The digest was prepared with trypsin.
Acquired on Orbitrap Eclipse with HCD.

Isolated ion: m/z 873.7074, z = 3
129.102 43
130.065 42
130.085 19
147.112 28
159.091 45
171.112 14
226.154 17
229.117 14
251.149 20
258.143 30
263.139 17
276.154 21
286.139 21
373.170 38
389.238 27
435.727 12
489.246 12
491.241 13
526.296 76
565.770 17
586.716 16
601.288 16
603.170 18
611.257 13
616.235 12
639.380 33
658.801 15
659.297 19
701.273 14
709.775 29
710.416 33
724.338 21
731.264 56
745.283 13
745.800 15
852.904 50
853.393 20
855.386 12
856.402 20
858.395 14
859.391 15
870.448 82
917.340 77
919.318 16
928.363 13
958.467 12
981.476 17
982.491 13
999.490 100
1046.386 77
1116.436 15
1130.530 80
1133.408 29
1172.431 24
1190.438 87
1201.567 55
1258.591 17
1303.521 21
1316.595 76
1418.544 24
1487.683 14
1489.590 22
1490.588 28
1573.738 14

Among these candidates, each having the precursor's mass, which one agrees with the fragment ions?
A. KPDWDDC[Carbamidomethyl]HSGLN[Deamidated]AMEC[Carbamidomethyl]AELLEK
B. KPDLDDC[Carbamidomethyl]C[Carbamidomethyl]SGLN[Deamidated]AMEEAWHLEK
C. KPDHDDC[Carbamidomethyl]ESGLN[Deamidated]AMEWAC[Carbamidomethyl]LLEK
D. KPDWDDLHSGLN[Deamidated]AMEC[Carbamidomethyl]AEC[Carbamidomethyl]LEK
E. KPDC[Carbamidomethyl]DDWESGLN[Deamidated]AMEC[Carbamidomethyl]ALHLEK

Result: E, KPDC[Carbamidomethyl]DDWESGLN[Deamidated]AMEC[Carbamidomethyl]ALHLEK.

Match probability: 0.99
Identified fragments: y8 (999.490), b10 (1190.438), y7 (870.448), y9 (1130.530), b7 (917.340), b8 (1046.386), y4 (526.296), y11 (1316.595), b6 (731.264), y10 (1201.567), imm. W (159.091), y1-H2O (129.102), internal-SGLN[Deamidated] (373.170), y5 (639.380), y6 (710.416), y2-H2O (258.143), b9 (1133.408), b12++ (709.775), y1 (147.112), b13 isotope (1490.588), y3 (389.238), b10-H2O (1172.431), b12 (1418.544), b13 (1489.590), y2 (276.154), internal-GLN[Deamidated] (286.139), b11 (1303.521), internal-LH (251.149), y1-NH3 (130.085), y11++ isotope (659.297), internal-PDC[Carbamidomethyl]DD (603.170), b2 (226.154), y8-H2O (981.476), y9++ (565.770), y10++ (601.288), b10-H2O++ (586.716), y11++ (658.801), y14 (1573.738), internal-GL (171.112), internal-LN[Deamidated] (229.117), y8-H2O++ (491.241), b5 (616.235), y7++ (435.727)